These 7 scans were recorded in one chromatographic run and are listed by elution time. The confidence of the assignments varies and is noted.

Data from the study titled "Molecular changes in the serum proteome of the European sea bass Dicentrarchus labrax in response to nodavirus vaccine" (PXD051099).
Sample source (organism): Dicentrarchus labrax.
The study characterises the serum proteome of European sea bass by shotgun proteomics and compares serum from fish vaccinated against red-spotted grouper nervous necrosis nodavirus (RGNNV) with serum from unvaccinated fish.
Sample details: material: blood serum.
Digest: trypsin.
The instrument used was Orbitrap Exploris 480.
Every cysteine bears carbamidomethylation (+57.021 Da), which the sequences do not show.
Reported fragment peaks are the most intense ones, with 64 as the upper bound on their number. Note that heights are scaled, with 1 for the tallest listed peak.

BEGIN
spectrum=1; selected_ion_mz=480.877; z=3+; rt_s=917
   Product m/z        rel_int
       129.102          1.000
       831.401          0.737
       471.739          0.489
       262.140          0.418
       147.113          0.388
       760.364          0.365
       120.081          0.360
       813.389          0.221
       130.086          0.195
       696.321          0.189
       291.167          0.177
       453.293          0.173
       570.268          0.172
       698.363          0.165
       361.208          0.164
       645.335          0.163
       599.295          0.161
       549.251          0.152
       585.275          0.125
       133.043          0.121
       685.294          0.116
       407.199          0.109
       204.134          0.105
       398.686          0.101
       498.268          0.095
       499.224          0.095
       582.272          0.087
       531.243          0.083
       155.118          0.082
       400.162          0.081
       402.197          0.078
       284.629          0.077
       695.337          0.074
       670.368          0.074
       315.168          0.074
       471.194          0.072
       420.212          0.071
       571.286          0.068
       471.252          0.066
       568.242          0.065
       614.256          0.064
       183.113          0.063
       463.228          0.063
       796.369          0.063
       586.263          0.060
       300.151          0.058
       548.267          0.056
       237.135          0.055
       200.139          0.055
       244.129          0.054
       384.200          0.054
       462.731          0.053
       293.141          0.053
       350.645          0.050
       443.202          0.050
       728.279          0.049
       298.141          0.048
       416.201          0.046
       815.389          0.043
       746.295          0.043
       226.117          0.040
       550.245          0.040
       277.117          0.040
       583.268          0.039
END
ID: QRENGCFEQ[Deamidated]SGK
P(correct): 98%
Theoretical neutral mass: 1439.6099 Da; Matched intensity: 37%; Backbone bonds with an ion: 7 of 11; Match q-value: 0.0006
Annotation:
147.113 y(1)
204.134 y(2)
291.167 y(3)
420.212 y(4)
549.251 y(5)
696.321 y(6)
585.275 b(5)
293.141 b(5)^2+
129.102 y(1)-18
130.086 y(1)-17
402.197 y(4)-18
531.243 y(5)-18
568.242 b(5)-17
284.629 b(5)-17^2+
728.279 b(6)-17
120.081 Imm-F
133.043 Imm-C(cam)

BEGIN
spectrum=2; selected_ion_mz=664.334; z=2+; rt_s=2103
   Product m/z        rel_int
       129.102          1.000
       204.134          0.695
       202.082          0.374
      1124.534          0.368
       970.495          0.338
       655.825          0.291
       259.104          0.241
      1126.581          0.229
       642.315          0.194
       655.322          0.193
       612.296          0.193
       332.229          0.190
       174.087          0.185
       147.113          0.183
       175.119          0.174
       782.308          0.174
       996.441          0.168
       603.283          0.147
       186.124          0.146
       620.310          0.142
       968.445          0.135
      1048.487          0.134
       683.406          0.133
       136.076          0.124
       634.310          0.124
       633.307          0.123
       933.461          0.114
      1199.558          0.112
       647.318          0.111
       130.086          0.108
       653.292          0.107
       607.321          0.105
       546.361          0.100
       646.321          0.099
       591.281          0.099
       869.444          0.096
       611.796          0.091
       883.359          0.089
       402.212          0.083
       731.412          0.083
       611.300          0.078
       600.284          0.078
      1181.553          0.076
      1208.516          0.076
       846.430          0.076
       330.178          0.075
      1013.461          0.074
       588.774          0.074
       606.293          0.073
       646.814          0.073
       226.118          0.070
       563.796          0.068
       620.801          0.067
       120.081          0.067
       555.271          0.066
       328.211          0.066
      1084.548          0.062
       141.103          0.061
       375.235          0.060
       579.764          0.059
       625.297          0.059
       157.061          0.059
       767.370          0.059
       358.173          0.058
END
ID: NSGVTWDTLKGK with a sodium ion in place of a proton (+21.982 Da) (unlocalised)
P(correct): 90%
Annotation:
147.113 y(1)
204.134 y(2)
332.229 y(3)
546.361 y(5)
869.444 y(7)
970.495 y(8)
1126.581 y(10)
563.796 y(10)^2+
202.082 b(2)
259.104 b(3)
358.173 b(4)
782.308 b(7)
883.359 b(8)
996.441 b(9)
1124.534 b(10)
1181.553 b(11)
591.281 b(11)^2+
129.102 y(1)-18
130.086 y(1)-17
186.124 y(2)-18
174.087 a(2)
330.178 a(4)
968.445 a(9)
655.322 p-18^2+
655.825 p-17^2+

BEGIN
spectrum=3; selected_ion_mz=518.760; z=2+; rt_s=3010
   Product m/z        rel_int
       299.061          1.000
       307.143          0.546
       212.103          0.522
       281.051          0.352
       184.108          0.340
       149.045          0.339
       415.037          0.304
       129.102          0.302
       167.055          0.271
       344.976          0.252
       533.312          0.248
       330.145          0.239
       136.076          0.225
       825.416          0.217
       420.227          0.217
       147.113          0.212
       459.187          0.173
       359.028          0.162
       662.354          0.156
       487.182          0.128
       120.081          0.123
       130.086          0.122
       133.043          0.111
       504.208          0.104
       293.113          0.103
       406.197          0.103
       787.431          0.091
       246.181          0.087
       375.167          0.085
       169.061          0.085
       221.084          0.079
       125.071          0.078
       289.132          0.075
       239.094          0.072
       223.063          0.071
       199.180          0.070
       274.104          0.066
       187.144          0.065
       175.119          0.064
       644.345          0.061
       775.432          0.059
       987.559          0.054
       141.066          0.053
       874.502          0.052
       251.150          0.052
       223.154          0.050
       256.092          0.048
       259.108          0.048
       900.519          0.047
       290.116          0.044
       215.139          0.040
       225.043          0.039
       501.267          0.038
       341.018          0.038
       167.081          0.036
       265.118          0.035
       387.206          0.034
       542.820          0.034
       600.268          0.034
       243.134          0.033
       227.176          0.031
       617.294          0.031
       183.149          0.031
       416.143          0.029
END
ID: [Delta:H(2)C(2)]-ANYELLCK
P(correct): 85%
Next best: none of these (prob. 15%)
Theoretical neutral mass: 1035.5059 Da; Matched intensity: 44%; Backbone bonds with an ion: 6 of 7; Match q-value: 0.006
Annotation:
147.113 y(1)
307.143 y(2)
420.227 y(3)
533.312 y(4)
662.354 y(5)
825.416 y(6)
212.103 b(2)
375.167 b(3)
504.208 b(4)
617.294 b(5)
129.102 y(1)-18
130.086 y(1)-17
289.132 y(2)-18
290.116 y(2)-17
644.345 y(5)-18
487.182 b(4)-17
600.268 b(5)-17
184.108 a(2)
387.206 internal LLC
406.197 internal YEL
133.043 Imm-C(cam)
136.076 Imm-Y

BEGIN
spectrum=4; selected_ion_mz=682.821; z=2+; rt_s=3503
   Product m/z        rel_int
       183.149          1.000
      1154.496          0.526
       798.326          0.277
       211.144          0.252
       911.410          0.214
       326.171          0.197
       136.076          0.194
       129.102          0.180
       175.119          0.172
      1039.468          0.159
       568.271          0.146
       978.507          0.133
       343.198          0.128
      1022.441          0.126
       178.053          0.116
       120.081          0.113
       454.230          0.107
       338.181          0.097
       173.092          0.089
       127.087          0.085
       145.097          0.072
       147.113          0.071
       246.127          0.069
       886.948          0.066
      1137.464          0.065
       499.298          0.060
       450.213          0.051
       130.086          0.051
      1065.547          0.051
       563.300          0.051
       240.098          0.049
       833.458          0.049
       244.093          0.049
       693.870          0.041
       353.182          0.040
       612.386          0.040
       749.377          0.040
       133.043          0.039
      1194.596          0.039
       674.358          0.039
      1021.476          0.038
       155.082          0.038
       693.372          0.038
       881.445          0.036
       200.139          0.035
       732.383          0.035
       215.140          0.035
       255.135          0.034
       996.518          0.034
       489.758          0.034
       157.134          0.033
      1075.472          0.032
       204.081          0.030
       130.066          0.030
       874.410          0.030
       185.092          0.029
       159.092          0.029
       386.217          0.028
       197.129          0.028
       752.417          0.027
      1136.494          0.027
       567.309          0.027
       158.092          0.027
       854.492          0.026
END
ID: [Delta:H(2)C(2)]-ALDQLDDTEYR
P(correct): 70%
Next best: none of these (prob. 30%)
Annotation:
175.119 y(1)
338.181 y(2)
568.271 y(4)
798.326 y(6)
911.410 y(7)
1039.468 y(8)
1154.496 y(9)
211.144 b(2)
326.171 b(3)
454.230 b(4)
567.309 b(5)
158.092 y(1)-17
1022.441 y(8)-17
1136.494 y(9)-18
1137.464 y(9)-17
183.149 a(2)
244.093 internal DQ
136.076 Imm-Y

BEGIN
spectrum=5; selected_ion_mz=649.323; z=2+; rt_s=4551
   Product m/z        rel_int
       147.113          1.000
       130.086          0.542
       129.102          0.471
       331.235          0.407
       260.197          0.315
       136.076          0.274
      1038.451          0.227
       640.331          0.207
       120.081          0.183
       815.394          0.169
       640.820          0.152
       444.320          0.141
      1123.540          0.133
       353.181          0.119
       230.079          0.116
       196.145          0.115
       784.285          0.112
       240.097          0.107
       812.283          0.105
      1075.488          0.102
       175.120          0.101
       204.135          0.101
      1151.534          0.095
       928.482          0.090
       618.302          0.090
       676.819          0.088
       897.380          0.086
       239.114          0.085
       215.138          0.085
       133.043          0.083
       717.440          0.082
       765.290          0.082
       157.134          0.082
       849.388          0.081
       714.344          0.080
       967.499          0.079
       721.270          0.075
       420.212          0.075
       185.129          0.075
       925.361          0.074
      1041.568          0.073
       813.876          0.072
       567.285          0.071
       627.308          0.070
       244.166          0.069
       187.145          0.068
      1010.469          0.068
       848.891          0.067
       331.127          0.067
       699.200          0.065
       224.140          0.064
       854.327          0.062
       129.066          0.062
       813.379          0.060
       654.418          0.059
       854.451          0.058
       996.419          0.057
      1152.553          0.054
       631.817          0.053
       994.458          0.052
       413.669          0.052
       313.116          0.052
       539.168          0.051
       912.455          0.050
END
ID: DNTIDCIIAIK and a sodium ion in place of a proton (+21.982 Da), position not fixed by the fragments
P(correct): 90%
Annotation:
147.113 y(1)
260.197 y(2)
331.235 y(3)
444.320 y(4)
717.440 y(6)
854.451 y(7)
230.079 b(2)
331.127 b(3)
854.327 b(7)
1038.451 b(9)
1151.534 b(10)
129.102 y(1)-18
130.086 y(1)-17
313.116 b(3)-18
1123.540 a(10)
640.331 p-18^2+
640.820 p-17^2+
157.134 internal IA-28
185.129 internal IA
187.145 internal TI-28
215.138 internal TI
133.043 Imm-C(cam)

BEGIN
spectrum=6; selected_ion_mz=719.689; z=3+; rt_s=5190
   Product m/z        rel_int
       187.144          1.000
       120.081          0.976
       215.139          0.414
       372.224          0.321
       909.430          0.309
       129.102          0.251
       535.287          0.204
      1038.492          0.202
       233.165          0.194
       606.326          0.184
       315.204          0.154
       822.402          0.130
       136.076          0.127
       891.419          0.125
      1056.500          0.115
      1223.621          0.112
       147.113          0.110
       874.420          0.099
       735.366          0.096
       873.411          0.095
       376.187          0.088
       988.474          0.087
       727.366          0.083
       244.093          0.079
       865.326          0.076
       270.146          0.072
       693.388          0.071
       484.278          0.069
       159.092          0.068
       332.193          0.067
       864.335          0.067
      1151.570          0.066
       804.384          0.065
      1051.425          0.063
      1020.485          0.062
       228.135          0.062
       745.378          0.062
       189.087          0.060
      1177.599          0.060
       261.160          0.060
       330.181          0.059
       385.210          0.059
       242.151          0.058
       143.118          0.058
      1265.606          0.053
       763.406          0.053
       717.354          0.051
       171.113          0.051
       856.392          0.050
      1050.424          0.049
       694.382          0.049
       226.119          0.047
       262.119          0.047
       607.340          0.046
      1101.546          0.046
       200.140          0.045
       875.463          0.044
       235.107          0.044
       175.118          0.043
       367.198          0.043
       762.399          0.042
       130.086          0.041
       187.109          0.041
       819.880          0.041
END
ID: TLTSVQDFNLFS[Dehydrated]SEAYGPAK
P(correct): 50%
Next best: TLTS[Dehydrated]VQDFNLFSSEAYGPAK (prob. 15%); TLT[Dehydrated]SVQDFNLFSSEAYGPAK (prob. 15%); none of these (prob. 20%)
Annotation (top candidate):
147.113 y(1)
315.204 y(3)
372.224 y(4)
535.287 y(5)
606.326 y(6)
735.366 y(7)
822.402 y(8)
891.419 y(9)
1038.492 y(10)
1151.570 y(11)
1265.606 y(12)
215.139 b(2)
745.378 b(7)
129.102 y(1)-18
130.086 y(1)-17
200.140 y(2)-18
717.354 y(7)-18
804.384 y(8)-18
873.411 y(9)-18
1020.485 y(10)-18
819.880 y(15)-17^2+
385.210 b(4)-18
484.278 b(5)-18
727.366 b(7)-18
874.420 b(8)-18
988.474 b(9)-18
1101.546 b(10)-18
187.144 a(2)
187.109 internal SV
189.087 internal TS
226.119 internal GPA
228.135 internal VQ
233.165 internal LF-28
235.107 internal AY
244.093 internal QD
261.160 internal LF
262.119 internal FN
330.181 internal LFS[Dehydrated]
120.081 Imm-F
136.076 Imm-Y

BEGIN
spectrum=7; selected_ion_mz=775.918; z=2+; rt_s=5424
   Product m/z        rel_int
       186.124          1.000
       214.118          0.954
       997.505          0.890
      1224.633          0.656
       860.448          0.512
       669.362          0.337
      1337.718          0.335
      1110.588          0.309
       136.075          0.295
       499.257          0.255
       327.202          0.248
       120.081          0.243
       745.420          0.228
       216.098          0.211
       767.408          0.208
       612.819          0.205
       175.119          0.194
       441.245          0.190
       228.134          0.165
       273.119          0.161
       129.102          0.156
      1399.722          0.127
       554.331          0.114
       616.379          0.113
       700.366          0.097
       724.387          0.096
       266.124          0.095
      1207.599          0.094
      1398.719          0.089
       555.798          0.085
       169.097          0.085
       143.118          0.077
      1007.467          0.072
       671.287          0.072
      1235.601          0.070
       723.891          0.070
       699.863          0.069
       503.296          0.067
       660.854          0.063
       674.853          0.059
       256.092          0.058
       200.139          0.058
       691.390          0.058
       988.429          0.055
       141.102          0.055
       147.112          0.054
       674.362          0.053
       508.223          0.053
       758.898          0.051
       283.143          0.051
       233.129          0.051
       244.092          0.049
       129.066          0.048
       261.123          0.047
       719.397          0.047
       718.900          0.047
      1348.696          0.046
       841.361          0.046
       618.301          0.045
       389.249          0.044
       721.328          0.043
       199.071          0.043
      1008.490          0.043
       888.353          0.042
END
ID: NVINLHDELNTLR
P(correct): 99%
Theoretical neutral mass: 1549.8213 Da; Matched intensity: 73%; Backbone bonds with an ion: 11 of 12; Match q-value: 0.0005; Protein's organism: Dicentrarchus labrax
Annotation:
175.119 y(1)
389.249 y(3)
503.296 y(4)
616.379 y(5)
745.420 y(6)
860.448 y(7)
997.505 y(8)
499.257 y(8)^2+
1110.588 y(9)
555.798 y(9)^2+
1224.633 y(10)
612.819 y(10)^2+
1337.718 y(11)
669.362 y(11)^2+
718.900 y(12)^2+
214.118 b(2)
327.202 b(3)
441.245 b(4)
554.331 b(5)
691.390 b(6)
1207.599 y(10)-17
660.854 y(11)-17^2+
674.362 b(6)-17
186.124 a(2)
767.408 p-17^2+
200.139 internal IN-28
216.098 internal NT
228.134 internal IN
719.397 y(12)^2+ isotope